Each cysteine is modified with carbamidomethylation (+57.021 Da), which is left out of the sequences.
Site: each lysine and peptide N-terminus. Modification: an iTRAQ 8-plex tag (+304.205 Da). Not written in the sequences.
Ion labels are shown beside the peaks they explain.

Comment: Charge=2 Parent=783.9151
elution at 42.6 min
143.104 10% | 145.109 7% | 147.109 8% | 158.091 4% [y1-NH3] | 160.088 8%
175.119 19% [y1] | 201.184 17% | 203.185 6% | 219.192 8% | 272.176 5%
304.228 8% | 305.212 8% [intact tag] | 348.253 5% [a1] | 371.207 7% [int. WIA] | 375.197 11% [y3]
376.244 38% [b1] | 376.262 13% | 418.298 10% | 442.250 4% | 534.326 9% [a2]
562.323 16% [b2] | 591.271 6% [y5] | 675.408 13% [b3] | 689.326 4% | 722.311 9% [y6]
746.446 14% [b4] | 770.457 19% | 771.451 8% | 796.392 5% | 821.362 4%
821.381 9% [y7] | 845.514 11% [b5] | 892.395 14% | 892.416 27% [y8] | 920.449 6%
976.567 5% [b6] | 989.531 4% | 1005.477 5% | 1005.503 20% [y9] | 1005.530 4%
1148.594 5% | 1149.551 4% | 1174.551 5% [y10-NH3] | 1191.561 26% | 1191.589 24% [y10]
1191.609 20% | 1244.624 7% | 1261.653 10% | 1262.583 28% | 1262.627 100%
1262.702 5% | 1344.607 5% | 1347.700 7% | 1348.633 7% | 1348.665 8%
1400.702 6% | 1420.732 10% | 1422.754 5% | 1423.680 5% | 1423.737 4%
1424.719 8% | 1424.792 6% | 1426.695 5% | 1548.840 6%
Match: AWIAVMSEAER (99%)
Chemical formula: C62[13C]7H111N18[15N]O20S
Calculated mass: 1565.8179 Da
Explained intensity: 36%
Bond coverage: 8 of 10
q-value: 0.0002

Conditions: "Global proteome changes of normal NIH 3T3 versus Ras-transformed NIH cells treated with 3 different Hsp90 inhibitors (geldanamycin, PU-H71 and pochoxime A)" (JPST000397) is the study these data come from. Origin (species): Mus musculus. The sample: material: cultured fibroblast cells; time: 24 h treatment; medium: DMEM with 10% fetal bovine serum; mixed in run: normal NIH-3T3 and Ras-transformed NIH-3T3 cells treated with vehicle (DMSO), geldanamycin, PU-H71 or pochoxime A. The proteins underwent trypsin digestion. What were the spectra measured on? TripleTOF 5600.